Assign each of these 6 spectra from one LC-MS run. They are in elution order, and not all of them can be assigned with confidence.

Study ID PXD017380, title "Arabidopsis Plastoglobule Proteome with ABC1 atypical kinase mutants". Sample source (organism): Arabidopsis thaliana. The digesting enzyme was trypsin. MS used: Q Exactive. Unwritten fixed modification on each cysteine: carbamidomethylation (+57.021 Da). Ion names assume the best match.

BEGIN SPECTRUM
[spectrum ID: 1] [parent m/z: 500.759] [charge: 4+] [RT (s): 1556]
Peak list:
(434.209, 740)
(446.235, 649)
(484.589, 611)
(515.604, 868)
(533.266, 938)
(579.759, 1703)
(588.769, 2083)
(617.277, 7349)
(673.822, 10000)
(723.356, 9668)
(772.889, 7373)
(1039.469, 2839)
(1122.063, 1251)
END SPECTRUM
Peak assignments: 617.28 = y(10) 2+, 723.36 = y(12) 2+, 772.89 = y(13) 2+
Suggested sequence: EGRIVIVSSEGHRFAYR plus an aluminium ion in place of three protons (+23.958 Da), site not determined (30%)
Measured neutral mass: 1999.007 Da

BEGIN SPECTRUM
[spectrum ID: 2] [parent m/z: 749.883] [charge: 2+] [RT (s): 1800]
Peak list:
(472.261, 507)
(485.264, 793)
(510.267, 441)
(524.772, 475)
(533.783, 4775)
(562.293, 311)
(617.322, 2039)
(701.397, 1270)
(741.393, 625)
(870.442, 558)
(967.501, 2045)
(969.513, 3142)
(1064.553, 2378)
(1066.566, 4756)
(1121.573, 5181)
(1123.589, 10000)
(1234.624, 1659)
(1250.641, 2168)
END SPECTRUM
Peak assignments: 870.44 = y(7), 967.50 = y(8), 1066.57 = y(9), 533.78 = y(9) 2+, 1123.59 = y(10), 562.29 = y(10) 2+, 524.77 = y(9)-H2O 2+, 1234.62 = y(11)-H2O
Suggested sequence: VFEGVPPPYDKVK + an aluminium ion in place of three protons (+23.958 Da) (site open) (40%)
Measured neutral mass: 1497.751 Da

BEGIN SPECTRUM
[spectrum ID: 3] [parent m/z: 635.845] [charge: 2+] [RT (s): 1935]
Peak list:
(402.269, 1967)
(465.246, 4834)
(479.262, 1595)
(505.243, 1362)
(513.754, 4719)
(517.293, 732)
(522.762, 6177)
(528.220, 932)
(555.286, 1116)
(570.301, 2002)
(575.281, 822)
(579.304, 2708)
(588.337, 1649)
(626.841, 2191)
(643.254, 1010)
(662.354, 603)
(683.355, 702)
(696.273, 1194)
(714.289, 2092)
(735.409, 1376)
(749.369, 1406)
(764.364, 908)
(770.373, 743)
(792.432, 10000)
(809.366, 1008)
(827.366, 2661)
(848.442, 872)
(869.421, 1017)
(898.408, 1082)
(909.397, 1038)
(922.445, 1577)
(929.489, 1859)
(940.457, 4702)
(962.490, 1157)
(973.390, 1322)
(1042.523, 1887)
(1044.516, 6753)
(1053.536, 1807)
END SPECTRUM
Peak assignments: 402.27 = y(4), 517.29 = y(5), 588.34 = y(6), 735.41 = y(7), 792.43 = y(8), 929.49 = y(9), 465.25 = y(9) 2+, 1044.52 = y(10), 522.76 = y(10) 2+, 579.30 = y(11) 2+, 479.26 = b(4), 683.36 = b(6), 869.42 = b(8), 940.46 = b(9), 1053.54 = b(10), 513.75 = y(10)-H2O 2+, 570.30 = y(11)-H2O 2+, 922.45 = b(9)-H2O, 626.84 = prec-H2O 2+
Suggested sequence: LLN[Deamidated]HGFADAIAK (99%)
Measured neutral mass: 1269.675 Da

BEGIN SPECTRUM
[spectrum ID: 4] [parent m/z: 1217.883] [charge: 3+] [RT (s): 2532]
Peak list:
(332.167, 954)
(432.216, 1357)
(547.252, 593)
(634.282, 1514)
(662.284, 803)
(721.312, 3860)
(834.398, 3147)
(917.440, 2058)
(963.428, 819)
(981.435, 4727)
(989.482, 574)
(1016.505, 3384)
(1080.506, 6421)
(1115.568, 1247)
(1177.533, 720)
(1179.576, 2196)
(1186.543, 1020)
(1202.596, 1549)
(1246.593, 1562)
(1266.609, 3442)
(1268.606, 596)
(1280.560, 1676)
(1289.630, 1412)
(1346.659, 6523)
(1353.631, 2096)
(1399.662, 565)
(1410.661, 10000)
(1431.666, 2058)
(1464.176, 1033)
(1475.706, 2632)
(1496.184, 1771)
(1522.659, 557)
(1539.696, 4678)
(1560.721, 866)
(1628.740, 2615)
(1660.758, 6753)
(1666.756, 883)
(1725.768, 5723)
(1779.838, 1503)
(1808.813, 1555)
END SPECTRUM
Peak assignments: 432.22 = y(3), 547.25 = y(4), 634.28 = y(5), 721.31 = y(6), 834.40 = y(7), 1186.54 = y(20) 2+, 1660.76 = y(28) 2+, 332.17 = b(3), 662.28 = b(6), 1280.56 = b(11), 1666.76 = b(14), 1779.84 = b(15), 1177.53 = y(10)-H2O, 1725.77 = y(29)-NH3 2+
Suggested sequence: AIM[Oxidation]SNEEFDNLKEELMWEGSSVVM[Dioxidation]LSSDEQR (20%) / AIM[Oxidation]SNEEFDNLKEELMW[Dioxidation]EGSSVVMLSSDEQR (10%) / AIM[Oxidation]SNEEFDNLKEELM[Dioxidation]WEGSSVVMLSSDEQR (5%)
Measured neutral mass: 3650.627 Da

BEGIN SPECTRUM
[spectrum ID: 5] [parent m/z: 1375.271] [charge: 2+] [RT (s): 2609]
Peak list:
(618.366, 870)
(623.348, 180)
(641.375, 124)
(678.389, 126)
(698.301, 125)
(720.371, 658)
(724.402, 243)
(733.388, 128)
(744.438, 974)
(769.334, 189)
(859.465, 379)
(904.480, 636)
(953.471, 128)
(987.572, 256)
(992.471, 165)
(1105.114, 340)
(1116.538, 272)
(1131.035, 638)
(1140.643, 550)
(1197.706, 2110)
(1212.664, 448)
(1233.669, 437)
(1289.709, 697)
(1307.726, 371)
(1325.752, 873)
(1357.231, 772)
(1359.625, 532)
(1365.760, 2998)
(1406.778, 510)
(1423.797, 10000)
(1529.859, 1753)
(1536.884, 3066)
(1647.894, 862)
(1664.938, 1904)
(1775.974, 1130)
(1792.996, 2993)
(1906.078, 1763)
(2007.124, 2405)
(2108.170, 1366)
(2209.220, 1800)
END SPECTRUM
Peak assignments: 744.44 = y(7), 859.47 = y(8), 987.57 = y(9), 1197.71 = y(11), 1423.80 = y(13), 1536.88 = y(14), 1664.94 = y(15), 1793.00 = y(16), 1906.08 = y(17), 2007.12 = y(18), 2108.17 = y(19), 2209.22 = y(20), 1105.11 = y(20) 2+, 1140.64 = y(21) 2+, 1289.71 = y(24) 2+, 1212.66 = b(12), 1325.75 = b(13), 1406.78 = y(13)-NH3, 1647.89 = y(15)-NH3, 1775.97 = y(16)-NH3, 623.35 = b(7)-H2O, 724.40 = b(8)-H2O, 1307.73 = b(13)-H2O, 1365.76 = prec-H2O 2+
Suggested sequence: GLLGQATTTLQQLPEPIKDTLANGLR as its M+1 isotope (99%)
Measured neutral mass: 2748.527 Da (M+1 peak)

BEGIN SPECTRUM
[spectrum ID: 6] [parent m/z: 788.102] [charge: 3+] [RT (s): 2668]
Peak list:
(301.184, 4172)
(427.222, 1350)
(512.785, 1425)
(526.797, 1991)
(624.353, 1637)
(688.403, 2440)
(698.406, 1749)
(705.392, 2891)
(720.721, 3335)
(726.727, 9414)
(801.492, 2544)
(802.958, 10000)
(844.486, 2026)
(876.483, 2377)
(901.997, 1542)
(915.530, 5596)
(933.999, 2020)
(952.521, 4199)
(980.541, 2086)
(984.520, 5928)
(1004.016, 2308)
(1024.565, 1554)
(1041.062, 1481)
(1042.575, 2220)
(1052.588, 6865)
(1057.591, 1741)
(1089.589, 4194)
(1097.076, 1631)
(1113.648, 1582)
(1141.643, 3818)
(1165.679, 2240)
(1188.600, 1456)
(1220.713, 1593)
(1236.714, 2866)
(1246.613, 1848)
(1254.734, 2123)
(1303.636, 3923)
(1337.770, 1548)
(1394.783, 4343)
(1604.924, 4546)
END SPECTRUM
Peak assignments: 688.40 = y(6), 801.49 = y(7), 915.53 = y(8), 1052.59 = y(9), 526.80 = y(9) 2+, 1165.68 = y(10), 1236.71 = y(11), 1337.77 = y(12), 1394.78 = y(13), 1604.92 = y(15), 802.96 = y(15) 2+, 876.48 = y(16) 2+, 934.00 = y(17) 2+, 984.52 = y(18) 2+, 1041.06 = y(19) 2+, 1089.59 = y(20) 2+, 726.73 = y(20) 3+, 844.49 = y(16)-CH4SO 2+, 902.00 = y(17)-CH4SO 2+, 952.52 = y(18)-CH4SO 2+, 1057.59 = y(20)-CH4SO 2+, 427.22 = int(PLTD)
Suggested sequence: ALPLTDM[Oxidation]PLGTAIHNIEITLGR (99%)
Protein's organism: Arabidopsis thaliana
Measured neutral mass: 2361.284 Da